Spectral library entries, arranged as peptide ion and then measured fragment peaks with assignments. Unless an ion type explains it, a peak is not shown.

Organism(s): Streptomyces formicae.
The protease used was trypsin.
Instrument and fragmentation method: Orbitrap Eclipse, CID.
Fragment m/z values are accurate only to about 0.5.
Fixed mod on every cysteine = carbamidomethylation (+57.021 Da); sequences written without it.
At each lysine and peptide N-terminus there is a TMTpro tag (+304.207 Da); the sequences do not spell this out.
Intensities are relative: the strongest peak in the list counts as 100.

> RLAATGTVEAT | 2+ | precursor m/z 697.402
[
520.32 / 2 (y5)
537.93 / 18 (b8++)
602.47 / 99 (b9++)
637.97 / 100 (b10++)
645.40 / 4 (b3)
716.54 / 2 (b4)
975.59 / 5 (b7)
976.53 / 2 (b7 M+1)
1074.68 / 9 (b8)
1075.57 / 2 (b8 M+1)
1203.67 / 6 (b9)
]
Match confidence: 0.99

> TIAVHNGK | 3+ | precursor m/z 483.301
[
380.25 / 39 (y4++)
413.77 / 60 (b5++)
451.33 / 5 (y1)
465.26 / 3 (y6++)
470.79 / 30 (b6++)
477.67 / 100 (prec-H2O+++)
508.35 / 34 (y2)
509.30 / 5 (y2 M+1)
519.41 / 2 (b2)
590.39 / 13 (b3)
591.35 / 4 (b3 M+1)
622.39 / 47 (y3)
623.37 / 10 (y3 M+1)
689.46 / 52 (b4)
690.45 / 16 (b4 M+1)
759.47 / 4 (y4)
]
Match confidence: 0.99